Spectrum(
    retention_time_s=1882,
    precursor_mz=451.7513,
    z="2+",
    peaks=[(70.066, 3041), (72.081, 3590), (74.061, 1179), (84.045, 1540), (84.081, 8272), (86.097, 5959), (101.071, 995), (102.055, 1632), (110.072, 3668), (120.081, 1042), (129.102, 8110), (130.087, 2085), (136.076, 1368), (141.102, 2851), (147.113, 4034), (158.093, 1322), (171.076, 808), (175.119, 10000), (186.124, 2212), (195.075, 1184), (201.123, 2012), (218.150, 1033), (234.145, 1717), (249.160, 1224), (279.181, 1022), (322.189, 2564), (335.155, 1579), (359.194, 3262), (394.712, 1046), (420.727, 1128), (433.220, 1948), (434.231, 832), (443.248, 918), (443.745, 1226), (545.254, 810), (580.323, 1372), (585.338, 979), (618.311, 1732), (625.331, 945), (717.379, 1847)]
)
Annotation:
y1 +K	147.113
y2 +A	218.150
y6	618.311
y7 +V	717.379
y7++	359.194
b1 +(cam)-K	186.124
y1-H2O	129.102
y1-NH3	130.087
y2-NH3	201.123
imm. V	72.081
imm. K-NH3	84.081
imm. L/I	86.097
Matches:
1. (cam)-KVGDDIAK (more likely than not, 70%)
2. K(cam)VGDDIAK (less likely, 20%)
Positional isomers that this scan does not fully resolve.
Source protein: Large ribosomal subunit protein uL11 (RPL12, P30050)

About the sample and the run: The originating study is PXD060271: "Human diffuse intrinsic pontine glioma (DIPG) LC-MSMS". The sample material stems from Homo sapiens. Enzymatic digestion was performed using trypsin. Recorded with HCD fragmentation (instrument: Q Exactive HF).